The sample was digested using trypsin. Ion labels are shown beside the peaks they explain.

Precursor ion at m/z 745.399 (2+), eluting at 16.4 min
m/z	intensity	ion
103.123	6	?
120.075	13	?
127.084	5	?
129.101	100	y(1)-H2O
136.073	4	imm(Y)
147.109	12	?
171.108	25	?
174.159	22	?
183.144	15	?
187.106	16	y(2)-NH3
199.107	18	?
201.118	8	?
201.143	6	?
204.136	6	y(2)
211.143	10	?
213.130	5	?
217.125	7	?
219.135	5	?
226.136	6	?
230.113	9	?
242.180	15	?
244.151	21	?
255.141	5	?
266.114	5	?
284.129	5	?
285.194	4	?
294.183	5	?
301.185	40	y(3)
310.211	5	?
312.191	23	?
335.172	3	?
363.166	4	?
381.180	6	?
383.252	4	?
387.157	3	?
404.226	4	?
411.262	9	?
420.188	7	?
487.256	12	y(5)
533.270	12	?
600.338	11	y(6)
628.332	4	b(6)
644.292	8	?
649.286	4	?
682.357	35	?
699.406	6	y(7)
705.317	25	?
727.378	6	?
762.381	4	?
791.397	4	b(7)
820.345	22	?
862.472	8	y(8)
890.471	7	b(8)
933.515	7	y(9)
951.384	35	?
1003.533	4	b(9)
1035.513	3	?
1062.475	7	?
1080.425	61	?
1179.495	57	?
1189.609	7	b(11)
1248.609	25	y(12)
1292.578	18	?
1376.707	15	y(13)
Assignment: LKADEAYVIGEPGK, 99%
Mods: none
Molecular formula: C67H108N16O22
Calculated monoisotopic mass: 1488.7824 Da
Matched intensity: 32%
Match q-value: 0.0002
Stretches of unproven order: A3-E5, G10-E11, G13-K14
Likely also present: TPIVEMDGDEQTR (2+, m/z 745.84): b(2) 199.107, b(3) 312.191, y(3) 404.226, b(4) 411.262, y(4) 533.270, y(6) 705.317, y(7) 820.345, y(8) 951.384, y(9) 1080.425, y(10) 1179.495, y(11) 1292.578